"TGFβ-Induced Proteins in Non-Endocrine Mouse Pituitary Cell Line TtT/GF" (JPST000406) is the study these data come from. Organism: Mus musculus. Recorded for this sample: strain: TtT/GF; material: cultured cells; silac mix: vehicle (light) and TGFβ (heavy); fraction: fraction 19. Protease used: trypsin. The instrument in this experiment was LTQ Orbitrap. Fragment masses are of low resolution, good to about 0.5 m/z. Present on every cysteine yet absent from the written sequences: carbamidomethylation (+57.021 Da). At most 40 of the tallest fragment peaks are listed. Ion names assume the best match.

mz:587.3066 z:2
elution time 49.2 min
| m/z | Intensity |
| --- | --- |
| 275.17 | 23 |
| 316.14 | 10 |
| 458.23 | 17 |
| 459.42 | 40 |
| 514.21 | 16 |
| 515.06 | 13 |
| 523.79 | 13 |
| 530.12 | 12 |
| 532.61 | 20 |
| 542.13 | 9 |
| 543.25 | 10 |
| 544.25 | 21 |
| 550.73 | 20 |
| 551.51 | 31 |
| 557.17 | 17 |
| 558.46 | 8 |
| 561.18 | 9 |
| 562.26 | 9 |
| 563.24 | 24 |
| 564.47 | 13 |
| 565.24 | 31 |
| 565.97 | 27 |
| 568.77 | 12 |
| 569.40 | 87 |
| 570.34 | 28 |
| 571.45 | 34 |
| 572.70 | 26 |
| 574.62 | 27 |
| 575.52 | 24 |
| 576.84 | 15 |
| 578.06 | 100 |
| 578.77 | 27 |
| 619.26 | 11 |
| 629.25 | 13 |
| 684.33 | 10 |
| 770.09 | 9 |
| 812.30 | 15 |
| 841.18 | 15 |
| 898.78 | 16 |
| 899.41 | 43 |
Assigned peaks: {"316.14": "y2", "458.23": "y4", "571.45": "y5", "684.33": "y6", "812.30": "y7", "899.41": "y8", "275.17": "b2", "578.06": "prec-H2O²⁺"}
Sequences that fit:
1) NCSQLIAAYK[Label:13C(6)] (very strong, 99%)
PTMs: a heavy SILAC label on K10; Calculated mass: 1172.5955 Da; Mass error: +2.7 ppm; Explained intensity: 28%; Bond coverage: 6 of 9; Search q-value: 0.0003; From protein: E3 ubiquitin-protein ligase HECTD1 (Hectd1, Q69ZR2); Residues: 1948-1957; Precursor neutral mass: 1172.599 Da; Residues the ladder does not order: N1-C2, Y9-K10